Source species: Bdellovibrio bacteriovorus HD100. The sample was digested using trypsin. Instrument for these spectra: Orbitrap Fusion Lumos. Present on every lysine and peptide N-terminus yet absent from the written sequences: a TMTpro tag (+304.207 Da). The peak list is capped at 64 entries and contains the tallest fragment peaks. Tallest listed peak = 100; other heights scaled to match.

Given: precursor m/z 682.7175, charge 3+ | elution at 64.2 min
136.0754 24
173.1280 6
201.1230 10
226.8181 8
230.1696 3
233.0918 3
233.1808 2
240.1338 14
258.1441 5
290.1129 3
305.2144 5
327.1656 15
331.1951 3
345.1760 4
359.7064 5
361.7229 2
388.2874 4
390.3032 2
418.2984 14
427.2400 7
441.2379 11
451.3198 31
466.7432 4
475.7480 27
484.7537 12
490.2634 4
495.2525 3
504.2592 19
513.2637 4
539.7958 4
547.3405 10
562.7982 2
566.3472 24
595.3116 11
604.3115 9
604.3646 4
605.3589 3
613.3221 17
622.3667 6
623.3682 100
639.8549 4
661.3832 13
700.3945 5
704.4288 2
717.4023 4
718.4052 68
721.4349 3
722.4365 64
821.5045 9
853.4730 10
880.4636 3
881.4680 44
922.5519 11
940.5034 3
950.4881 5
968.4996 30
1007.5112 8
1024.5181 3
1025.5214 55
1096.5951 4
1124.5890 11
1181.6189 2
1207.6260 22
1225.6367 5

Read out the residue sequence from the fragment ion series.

Precursor: m/z 682.7175; charge: 3+; neutral mass: 2045.131 Da.

y series (read from the C-terminus; start 19.018, water plus a proton):
y1 451.3198: +432.3020 = K(+304.21)
y2 566.3472: +115.0274 = D
y3 623.3682: +57.0210 = G
y4 722.4365: +99.0683 = V
y5 821.5045: +99.0680 = V
y6 922.5519: +101.0474 = T
The gap from the last y ion to the whole peptide (MH+) is 1123.59, which corresponds to residues not identified by this step

b series, reading in from the N-terminus, initial value a proton (1.007):
b1 418.2984: +417.2911 = L/I with the terminal +304.21
b2 547.3405: +129.0421 = E
b3 604.3646: +57.0241 = G
b4 661.3832: +57.0186 = G
b5 718.4052: +57.0220 = G
b6 881.4680: +163.0628 = Y
b7 968.4996: +87.0316 = S
b8 1025.5214: +57.0218 = G
b9 1124.5890: +99.0676 = V
b10 1225.6367: +101.0477 = T

Matched to IEGGGYSGVTVVGDK, 2045.129 Da calc. These steps cannot tell L from I.

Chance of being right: 0.99
Peak assignments: y1 +K (451.32); y2 +D (566.35); y3 +G (623.37); y4 +V (722.44); y4++ (361.72); y5 +V (821.50); y6 +T (922.55); b1 +I (418.30); b2 +E (547.34); b3 +G (604.36); b4 +G (661.38); b5 +G (718.41); b6 +Y (881.47); b7 +S (968.50); b8 +G (1025.52); b9 +V (1124.59); b10 +T (1225.64); y3-H2O (605.36); y4-H2O (704.43); b5-H2O (700.39); b7-H2O (950.49); b8-H2O (1007.51); b10-H2O (1207.63); a1 (390.30); a6 (853.47); a7 (940.50); a9 (1096.60); internal VT-CO (173.13); internal VT (201.12); internal GVT-H2O (240.13); internal GVT (258.14); internal SGVT (345.18); imm Y (136.08); tag ion (305.21)